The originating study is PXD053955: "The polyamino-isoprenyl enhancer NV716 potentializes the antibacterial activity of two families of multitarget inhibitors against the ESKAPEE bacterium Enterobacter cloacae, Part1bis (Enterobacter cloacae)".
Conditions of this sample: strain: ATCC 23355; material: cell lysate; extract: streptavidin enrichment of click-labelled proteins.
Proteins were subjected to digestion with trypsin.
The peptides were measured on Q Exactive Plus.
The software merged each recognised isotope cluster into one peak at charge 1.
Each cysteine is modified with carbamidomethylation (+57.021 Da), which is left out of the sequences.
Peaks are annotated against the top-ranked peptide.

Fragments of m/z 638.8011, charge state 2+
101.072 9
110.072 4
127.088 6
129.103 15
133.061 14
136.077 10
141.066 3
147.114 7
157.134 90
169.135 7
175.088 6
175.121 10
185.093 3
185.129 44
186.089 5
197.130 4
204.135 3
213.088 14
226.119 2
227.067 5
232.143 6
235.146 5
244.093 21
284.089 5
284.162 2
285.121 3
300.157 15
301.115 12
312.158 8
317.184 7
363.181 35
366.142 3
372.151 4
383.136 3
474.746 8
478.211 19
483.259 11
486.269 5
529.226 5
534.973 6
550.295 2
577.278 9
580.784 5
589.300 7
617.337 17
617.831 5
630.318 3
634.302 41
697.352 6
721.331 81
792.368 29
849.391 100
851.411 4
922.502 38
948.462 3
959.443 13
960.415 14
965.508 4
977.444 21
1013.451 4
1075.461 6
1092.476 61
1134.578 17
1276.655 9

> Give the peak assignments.
y1 (175.121) | y2 (232.143) | y3 (363.181) | y4 (478.211) | y5 (577.278) | y6 (634.302) | y7 (721.331) | y8 (792.368) | y9 (849.391) | y10 (977.444) | y11 (1092.476) | b2 (185.129) | b3 (300.157) | y10-H2O (959.443) | y10-NH3 (960.415) | y11-NH3 (1075.461) | a2 (157.134) | int. QG (186.089) | int. DQ (244.093) | int. DQG (301.115) | int. DQGA (372.151) | immonium Q (101.072)

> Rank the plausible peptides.
AIDQGASGVDMGR - 99%